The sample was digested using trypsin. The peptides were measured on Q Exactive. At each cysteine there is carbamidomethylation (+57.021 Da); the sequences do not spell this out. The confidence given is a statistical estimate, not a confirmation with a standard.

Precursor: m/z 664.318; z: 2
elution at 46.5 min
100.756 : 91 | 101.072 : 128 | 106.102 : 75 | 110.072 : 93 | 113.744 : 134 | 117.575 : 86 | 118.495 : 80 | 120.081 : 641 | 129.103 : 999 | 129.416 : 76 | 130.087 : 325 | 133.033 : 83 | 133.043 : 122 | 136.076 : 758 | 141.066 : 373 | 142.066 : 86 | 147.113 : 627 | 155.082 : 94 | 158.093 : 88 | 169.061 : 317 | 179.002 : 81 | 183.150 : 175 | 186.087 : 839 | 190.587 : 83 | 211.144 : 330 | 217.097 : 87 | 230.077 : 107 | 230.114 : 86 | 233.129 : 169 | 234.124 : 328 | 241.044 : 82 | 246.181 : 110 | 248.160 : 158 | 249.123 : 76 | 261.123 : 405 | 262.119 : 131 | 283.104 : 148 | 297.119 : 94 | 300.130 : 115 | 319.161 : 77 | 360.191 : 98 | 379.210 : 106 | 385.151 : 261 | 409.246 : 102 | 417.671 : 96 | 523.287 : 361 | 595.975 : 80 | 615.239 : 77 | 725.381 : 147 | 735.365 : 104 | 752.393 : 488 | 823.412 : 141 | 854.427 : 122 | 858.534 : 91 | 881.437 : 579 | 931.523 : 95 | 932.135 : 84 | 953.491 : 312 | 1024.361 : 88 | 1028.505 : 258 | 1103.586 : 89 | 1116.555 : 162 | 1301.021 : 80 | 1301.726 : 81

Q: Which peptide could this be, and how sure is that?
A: ANNFETQNYVK - firm

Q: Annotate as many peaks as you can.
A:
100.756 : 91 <none> | 101.072 : 128 <immonium Q> | 106.102 : 75 <none> | 110.072 : 93 <none> | 113.744 : 134 <none> | 117.575 : 86 <none> | 118.495 : 80 <none> | 120.081 : 641 <immonium F> | 129.103 : 999 <y1-H2O> | 129.416 : 76 <none> | 130.087 : 325 <y1-NH3> | 133.033 : 83 <none> | 133.043 : 122 <none> | 136.076 : 758 <immonium Y> | 141.066 : 373 <none> | 142.066 : 86 <none> | 147.113 : 627 <y1> | 155.082 : 94 <none> | 158.093 : 88 <a2> | 169.061 : 317 <b2-NH3> | 179.002 : 81 <none> | 183.150 : 175 <none> | 186.087 : 839 <b2> | 190.587 : 83 <none> | 211.144 : 330 <none> | 217.097 : 87 <none> | 230.077 : 107 <none> | 230.114 : 86 <TQ internal> | 233.129 : 169 <none> | 234.124 : 328 <NF-CO internal> | 241.044 : 82 <none> | 246.181 : 110 <y2> | 248.160 : 158 <none> | 249.123 : 76 <none> | 261.123 : 405 <none> | 262.119 : 131 <NF internal> | 283.104 : 148 <b3-NH3> | 297.119 : 94 <none> | 300.130 : 115 <b3> | 319.161 : 77 <none> | 360.191 : 98 <none> | 379.210 : 106 <none> | 385.151 : 261 <none> | 409.246 : 102 <y3> | 417.671 : 96 <none> | 523.287 : 361 <y4> | 595.975 : 80 <none> | 615.239 : 77 <none> | 725.381 : 147 <none> | 735.365 : 104 <y6-NH3> | 752.393 : 488 <y6> | 823.412 : 141 <none> | 854.427 : 122 <none> | 858.534 : 91 <none> | 881.437 : 579 <y7> | 931.523 : 95 <none> | 932.135 : 84 <none> | 953.491 : 312 <none> | 1024.361 : 88 <none> | 1028.505 : 258 <y8> | 1103.586 : 89 <none> | 1116.555 : 162 <none> | 1301.021 : 80 <none> | 1301.726 : 81 <none>

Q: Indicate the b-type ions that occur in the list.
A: b2 and b3.